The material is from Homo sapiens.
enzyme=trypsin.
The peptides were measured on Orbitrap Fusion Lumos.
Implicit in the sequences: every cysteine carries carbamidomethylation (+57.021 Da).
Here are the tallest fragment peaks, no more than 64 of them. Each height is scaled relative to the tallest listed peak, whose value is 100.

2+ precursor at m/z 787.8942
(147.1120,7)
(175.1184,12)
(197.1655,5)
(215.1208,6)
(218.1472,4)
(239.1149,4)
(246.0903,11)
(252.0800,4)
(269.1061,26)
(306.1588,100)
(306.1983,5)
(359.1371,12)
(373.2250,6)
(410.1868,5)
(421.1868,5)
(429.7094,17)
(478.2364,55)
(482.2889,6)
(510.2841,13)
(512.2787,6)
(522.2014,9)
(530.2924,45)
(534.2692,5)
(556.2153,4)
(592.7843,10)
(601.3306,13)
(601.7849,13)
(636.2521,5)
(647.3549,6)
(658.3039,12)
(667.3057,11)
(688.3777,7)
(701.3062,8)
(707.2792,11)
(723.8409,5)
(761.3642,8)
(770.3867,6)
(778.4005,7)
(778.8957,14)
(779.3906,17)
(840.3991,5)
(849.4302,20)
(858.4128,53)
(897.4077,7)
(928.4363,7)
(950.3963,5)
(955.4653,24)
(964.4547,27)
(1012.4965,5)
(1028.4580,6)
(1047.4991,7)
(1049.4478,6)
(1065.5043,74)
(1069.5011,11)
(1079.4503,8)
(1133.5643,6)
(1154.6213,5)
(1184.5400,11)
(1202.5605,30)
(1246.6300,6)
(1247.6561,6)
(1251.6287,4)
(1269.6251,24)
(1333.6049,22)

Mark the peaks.
  175.1184 y(1)
  306.1588 y(2)
  421.1868 y(3)
  534.2692 y(4)
  647.3549 y(5)
  778.4005 y(6)
  849.4302 y(7)
  964.4547 y(8)
  1065.5043 y(9)
  1202.5605 y(10)
  601.7849 y(10)^2
  1333.6049 y(11)
  667.3057 y(11)^2
  723.8409 y(12)^2
  373.2250 b(3)
  510.2841 b(4)
  928.4363 b(8)
  1269.6251 b(11)
  761.3642 y(6)-17
  1047.4991 y(9)-18
  592.7843 y(10)-18^2
  658.3039 y(11)-18^2
  1251.6287 b(11)-18
  482.2889 a(4)
  778.8957 parent-18^2
  239.1149 int HT
  269.1061 int MH
  779.3906 parent-18^2 isotope

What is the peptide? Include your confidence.
KIMHTDAMIIDMR - 99%

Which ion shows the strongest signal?
The m/z 306.1588 peak is y(2), meaning the last 2 residues (MR), charge 1+.

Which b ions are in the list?
b3, b4, b8 and b11.